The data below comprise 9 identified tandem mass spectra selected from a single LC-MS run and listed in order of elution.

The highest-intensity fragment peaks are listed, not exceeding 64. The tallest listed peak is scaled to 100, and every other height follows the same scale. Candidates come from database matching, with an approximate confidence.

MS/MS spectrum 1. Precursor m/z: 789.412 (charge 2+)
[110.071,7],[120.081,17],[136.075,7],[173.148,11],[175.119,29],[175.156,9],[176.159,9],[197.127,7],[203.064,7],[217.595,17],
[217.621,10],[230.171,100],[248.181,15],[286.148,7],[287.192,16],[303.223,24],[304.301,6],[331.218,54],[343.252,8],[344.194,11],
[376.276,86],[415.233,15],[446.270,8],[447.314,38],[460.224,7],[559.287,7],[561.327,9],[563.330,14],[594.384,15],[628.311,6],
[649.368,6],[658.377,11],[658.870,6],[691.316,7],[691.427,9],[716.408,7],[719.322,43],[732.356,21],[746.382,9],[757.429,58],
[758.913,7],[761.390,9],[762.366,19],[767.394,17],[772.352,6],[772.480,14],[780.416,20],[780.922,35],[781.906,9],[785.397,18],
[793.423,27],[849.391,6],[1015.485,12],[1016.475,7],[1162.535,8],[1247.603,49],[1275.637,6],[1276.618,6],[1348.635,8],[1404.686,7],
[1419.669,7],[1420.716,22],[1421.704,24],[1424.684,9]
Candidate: [+229.1629]-TPNQDTEFLQR (high)
Molecular formula: C65[13C]4H109N18[15N]O23; Theoretical neutral mass: 1576.8048 Da
Fragment assignments:
175.119 y1
563.330 y4
793.423 y6
1247.603 y10
331.218 b1
785.397 b5
1015.485 b7
1275.637 b9
286.148 y2-NH3
767.394 b5-H2O
303.223 a1
120.081 Imm-F
230.171 tag ion

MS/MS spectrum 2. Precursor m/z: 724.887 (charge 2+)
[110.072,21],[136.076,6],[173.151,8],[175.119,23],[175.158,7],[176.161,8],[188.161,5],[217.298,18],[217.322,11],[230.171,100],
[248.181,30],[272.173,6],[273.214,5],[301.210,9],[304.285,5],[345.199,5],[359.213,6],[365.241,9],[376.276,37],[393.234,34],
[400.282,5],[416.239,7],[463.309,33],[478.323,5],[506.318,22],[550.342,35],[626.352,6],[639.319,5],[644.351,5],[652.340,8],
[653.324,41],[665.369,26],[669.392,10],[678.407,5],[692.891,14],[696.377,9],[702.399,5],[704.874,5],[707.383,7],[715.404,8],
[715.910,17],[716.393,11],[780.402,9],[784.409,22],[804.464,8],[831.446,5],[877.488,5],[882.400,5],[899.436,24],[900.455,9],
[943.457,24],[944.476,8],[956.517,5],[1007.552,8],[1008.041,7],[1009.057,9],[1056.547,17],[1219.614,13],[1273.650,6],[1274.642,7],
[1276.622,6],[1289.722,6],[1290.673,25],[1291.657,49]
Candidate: [+229.1629]-YIYDDSSK[+229.1629] (high)
Molecular formula: C60[13C]8H103N11[15N]2O21; Theoretical neutral mass: 1447.7601 Da
Fragment assignments:
376.276 y1
463.309 y2
550.342 y3
665.369 y4
780.402 y5
943.457 y6
1056.547 y7
393.234 b1
506.318 b2
784.409 b4
899.436 b5
365.241 a1
478.323 a2
136.076 Imm-Y
230.171 tag ion

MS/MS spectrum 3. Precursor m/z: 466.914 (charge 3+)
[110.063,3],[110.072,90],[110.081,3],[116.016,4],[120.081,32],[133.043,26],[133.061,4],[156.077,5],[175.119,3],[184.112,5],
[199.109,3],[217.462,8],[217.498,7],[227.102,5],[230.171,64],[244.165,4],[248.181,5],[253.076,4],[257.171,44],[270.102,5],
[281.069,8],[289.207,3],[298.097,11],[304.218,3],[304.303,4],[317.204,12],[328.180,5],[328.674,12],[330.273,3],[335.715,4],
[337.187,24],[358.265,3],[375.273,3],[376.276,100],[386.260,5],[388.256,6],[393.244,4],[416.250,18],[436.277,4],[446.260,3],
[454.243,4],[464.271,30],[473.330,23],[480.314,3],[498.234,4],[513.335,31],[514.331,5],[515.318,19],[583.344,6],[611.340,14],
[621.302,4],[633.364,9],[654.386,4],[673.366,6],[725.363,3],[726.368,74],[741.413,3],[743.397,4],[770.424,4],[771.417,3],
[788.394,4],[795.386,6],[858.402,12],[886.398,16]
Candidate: [+229.1629]-SFFDC[+57.0215]HK[+229.1629] (high)
Molecular formula: C58[13C]8H97N13[15N]2O16S; Theoretical neutral mass: 1397.7168 Da
Fragment assignments:
376.276 y1
513.335 y2
257.171 y2^2+
673.366 y3
337.187 y3^2+
788.394 y4
317.204 b1
464.271 b2
611.340 b3
726.368 b4
886.398 b5
358.265 y1-H2O
328.674 y3-NH3^2+
446.260 b2-H2O
289.207 a1
436.277 a2
583.344 a3
858.402 a5
270.102 int(C[+57.0215]H-CO)
298.097 int(C[+57.0215]H)
110.072 Imm-H
120.081 Imm-F
133.043 Imm-C(cam)
230.171 tag ion

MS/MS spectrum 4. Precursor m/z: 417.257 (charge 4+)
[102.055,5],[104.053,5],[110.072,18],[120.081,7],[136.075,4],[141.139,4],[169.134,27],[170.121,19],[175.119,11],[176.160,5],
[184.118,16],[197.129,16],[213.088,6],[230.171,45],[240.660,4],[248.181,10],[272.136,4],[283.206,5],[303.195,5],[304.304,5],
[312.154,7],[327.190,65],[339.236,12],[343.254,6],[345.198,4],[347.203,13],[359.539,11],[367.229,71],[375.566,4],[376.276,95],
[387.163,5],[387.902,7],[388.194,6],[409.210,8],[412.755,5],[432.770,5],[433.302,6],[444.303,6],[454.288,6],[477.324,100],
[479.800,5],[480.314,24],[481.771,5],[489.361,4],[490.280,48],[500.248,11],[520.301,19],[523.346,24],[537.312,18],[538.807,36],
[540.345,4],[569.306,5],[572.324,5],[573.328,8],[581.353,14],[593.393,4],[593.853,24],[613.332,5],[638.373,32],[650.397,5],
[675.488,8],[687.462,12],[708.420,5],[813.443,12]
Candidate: [+229.1629]-HLLDRDPLTK[+229.1629] (high)
Molecular formula: C69[13C]8H130N18[15N]2O20; Theoretical neutral mass: 1664.9979 Da
Fragment assignments:
376.276 y1
477.324 y2
687.462 y4
479.800 y6^2+
537.312 y7^2+
593.853 y8^2+
650.397 y9^2+
367.229 b1
184.118 b1^2+
480.314 b2
240.660 b2^2+
593.393 b3
708.420 b4
432.770 b5^2+
490.280 b6^2+
327.190 b6^3+
538.807 b7^2+
359.539 b7^3+
481.771 b6-NH3^2+
339.236 a1
412.755 prec-H2O^4+
213.088 int(DP)
272.136 int(DR)
387.163 int(DRD)
500.248 int(LDRD)
110.072 Imm-H
230.171 tag ion

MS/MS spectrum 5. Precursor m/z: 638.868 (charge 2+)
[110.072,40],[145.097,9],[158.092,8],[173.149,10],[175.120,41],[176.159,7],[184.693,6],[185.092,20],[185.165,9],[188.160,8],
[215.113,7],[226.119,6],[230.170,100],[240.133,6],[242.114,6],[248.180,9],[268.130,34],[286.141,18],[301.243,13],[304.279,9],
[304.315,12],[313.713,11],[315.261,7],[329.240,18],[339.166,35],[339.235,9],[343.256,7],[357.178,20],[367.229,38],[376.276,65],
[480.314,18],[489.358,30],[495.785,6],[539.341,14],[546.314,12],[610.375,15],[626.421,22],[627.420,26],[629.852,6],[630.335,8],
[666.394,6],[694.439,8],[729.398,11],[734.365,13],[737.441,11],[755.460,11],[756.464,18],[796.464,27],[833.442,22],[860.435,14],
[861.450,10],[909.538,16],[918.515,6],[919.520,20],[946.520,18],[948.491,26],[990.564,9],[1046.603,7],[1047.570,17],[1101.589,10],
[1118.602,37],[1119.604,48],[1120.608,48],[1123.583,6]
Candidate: [+229.1629]-VSSAC[+57.0215]VLVGR (high)
Molecular formula: C51[13C]4H98N15[15N]O16S; Theoretical neutral mass: 1275.7172 Da
Fragment assignments:
175.120 y1
861.450 y8
948.491 y9
329.240 b1
734.365 b5
833.442 b6
946.520 b7
158.092 y1-NH3
215.113 y2-NH3
301.243 a1
629.852 prec-H2O^2+
230.170 tag ion

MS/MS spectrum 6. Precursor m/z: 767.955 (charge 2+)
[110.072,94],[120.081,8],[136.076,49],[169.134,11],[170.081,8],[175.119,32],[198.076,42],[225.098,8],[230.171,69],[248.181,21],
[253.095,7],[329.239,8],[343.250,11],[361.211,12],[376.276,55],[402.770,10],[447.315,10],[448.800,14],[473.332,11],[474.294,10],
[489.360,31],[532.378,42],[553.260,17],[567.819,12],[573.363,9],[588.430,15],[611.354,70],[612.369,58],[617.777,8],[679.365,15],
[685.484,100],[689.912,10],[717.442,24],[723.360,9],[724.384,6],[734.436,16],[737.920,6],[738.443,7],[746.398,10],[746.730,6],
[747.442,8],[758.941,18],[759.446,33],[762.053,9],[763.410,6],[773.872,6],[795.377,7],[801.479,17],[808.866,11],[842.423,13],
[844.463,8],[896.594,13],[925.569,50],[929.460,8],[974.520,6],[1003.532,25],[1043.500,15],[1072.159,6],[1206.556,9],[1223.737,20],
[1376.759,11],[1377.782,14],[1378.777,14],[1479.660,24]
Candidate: [+229.1629]-MLVLDSDK[+229.1629]R (high)
Molecular formula: C61[13C]8H121N15[15N]2O19S; Theoretical neutral mass: 1533.8954 Da
Fragment assignments:
175.119 y1
532.378 y2
734.436 y4
361.211 b1
474.294 b2
573.363 b3
801.479 b5
1003.532 b7
759.446 prec-NH3^2+
230.171 tag ion

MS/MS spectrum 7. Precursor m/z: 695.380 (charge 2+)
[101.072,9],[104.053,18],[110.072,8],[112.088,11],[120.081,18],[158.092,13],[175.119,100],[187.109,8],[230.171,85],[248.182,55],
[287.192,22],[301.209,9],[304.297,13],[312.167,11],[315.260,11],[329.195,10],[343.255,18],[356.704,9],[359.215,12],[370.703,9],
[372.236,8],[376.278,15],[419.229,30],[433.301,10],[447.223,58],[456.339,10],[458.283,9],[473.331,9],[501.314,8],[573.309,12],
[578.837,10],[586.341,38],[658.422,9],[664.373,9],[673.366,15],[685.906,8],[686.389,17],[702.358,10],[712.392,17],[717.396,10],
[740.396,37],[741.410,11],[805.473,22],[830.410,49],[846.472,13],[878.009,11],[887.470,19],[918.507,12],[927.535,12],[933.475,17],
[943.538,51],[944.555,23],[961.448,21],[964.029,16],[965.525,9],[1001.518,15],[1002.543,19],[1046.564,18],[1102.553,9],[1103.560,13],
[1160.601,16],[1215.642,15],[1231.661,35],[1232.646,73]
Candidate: [+229.1629]-GC[+57.0215]PPVFNTLR (high)
Molecular formula: C59[13C]4H101N16[15N]O16S; Theoretical neutral mass: 1388.7437 Da
Fragment assignments:
175.119 y1
943.538 y8
1103.560 y9
287.192 b1
447.223 b2
740.396 b5
887.470 b6
1001.518 b7
1102.553 b8
1215.642 b9
158.092 y1-NH3
419.229 a2
112.088 Imm-R-NH3
120.081 Imm-F
230.171 tag ion

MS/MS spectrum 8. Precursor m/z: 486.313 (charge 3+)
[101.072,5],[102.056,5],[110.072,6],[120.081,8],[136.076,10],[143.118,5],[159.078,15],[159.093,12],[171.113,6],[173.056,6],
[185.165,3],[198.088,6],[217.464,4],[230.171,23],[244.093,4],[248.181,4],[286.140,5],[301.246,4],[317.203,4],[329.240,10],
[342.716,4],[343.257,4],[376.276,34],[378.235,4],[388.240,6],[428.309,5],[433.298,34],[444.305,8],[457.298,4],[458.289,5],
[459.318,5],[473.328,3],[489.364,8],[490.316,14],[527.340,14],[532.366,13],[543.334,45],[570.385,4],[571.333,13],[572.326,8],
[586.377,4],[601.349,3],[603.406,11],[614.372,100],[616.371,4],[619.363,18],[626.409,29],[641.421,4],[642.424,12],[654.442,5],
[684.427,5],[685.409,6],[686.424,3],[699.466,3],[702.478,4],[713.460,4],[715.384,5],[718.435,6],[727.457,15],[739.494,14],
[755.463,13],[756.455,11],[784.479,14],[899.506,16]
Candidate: [+229.1629]-INNIAVAVGK[+229.1629] (high)
Molecular formula: C60[13C]8H119N15[15N]2O17; Theoretical neutral mass: 1455.9179 Da
Fragment assignments:
376.276 y1
433.298 y2
532.366 y3
603.406 y4
702.478 y5
343.257 b1
457.298 b2
684.427 b4
755.463 b5
586.377 y4-NH3
230.171 tag ion

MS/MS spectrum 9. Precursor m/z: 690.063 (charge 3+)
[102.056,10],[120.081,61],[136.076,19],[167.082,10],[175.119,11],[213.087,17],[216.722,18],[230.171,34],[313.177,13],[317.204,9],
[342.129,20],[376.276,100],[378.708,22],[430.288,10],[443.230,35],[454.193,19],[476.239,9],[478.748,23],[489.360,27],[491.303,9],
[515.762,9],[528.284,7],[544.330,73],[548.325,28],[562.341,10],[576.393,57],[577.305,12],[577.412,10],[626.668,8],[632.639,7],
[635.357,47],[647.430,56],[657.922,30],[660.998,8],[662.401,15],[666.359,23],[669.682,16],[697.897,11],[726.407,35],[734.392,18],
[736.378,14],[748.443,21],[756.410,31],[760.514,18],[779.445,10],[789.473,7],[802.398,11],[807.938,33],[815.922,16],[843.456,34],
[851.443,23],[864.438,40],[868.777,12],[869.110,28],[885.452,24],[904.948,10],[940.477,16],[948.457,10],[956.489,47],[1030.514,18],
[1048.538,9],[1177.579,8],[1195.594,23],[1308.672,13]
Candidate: [+42.0106]-AFPHLQQPSFLLASLK[+229.1629] (fairly high)
Molecular formula: C96[13C]4H155N22[15N]O24; Theoretical neutral mass: 2067.1720 Da
Fragment assignments:
376.276 y1
489.360 y2
576.393 y3
647.430 y4
760.514 y5
736.378 b6
864.438 b7
1195.594 b10
1308.672 b11
1030.514 b9-H2O
515.762 b9-H2O^2+
1177.579 b10-H2O
120.081 Imm-F
230.171 tag ion

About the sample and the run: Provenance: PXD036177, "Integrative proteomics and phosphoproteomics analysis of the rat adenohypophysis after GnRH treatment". The sample under study is from Rattus norvegicus. Experimental condition: material: adenohypophysis; multiplexed conditions: negative control and GnRH (gonadorelin) treated. The proteins had been digested by trypsin. Note that the data were acquired on Q Exactive HF with HCD fragmentation.